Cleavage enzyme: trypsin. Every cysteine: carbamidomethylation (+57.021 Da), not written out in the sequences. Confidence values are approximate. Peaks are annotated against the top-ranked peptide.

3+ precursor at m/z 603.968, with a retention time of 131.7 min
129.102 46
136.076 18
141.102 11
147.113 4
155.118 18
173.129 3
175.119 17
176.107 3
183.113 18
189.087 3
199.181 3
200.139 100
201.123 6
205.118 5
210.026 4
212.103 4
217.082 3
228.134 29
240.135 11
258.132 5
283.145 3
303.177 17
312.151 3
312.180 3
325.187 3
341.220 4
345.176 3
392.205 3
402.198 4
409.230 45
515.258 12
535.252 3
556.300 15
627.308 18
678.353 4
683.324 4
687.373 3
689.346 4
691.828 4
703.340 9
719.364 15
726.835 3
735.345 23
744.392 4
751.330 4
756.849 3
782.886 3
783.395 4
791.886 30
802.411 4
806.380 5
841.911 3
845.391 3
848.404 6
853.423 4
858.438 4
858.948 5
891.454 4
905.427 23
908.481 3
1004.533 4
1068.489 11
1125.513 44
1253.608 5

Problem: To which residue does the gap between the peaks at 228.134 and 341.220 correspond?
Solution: A gap of 113.086 fits leucine or isoleucine (L/I), residue mass 113.084.

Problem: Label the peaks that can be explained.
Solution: 175.119 -> y1 +R, 312.180 -> y2 +H, 409.230 -> y3 +P, 205.118 -> y3^2, 556.300 -> y4 +F, 719.364 -> y5 +Y, 848.404 -> y6 +E, 905.427 -> y7 +G, 1068.489 -> y8 +Y, 1125.513 -> y9 +G, 1253.608 -> y10 +K, 627.308 -> y10^2, 691.828 -> y11^2 +E, 735.345 -> y12^2 +S, 791.886 -> y13^2 +I, 228.134 -> b2 +NI, 341.220 -> b3 +I, 392.205 -> y3-NH3, 726.835 -> y12-NH3^2, 782.886 -> y13-H2O^2, 200.139 -> a2, 173.129 -> internal IS-CO, 183.113 -> internal IS-H2O, 189.087 -> internal SE-CO, 201.123 -> internal IS, 217.082 -> internal SE, 345.176 -> internal SEK, 402.198 -> internal SEKG, 136.076 -> immonium Y, 783.395 -> y13-H2O^2 iso1

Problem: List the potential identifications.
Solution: NIISEKGYGEYFPHR
Match confidence: 99%
Likely co-fragmented peptide: IGAYHFTTIKPNLGVVSTPDQR [z=4] - 303.177 -> y2, 515.258 -> y4, 689.346 -> b6, 703.340 -> y6, 802.411 -> y7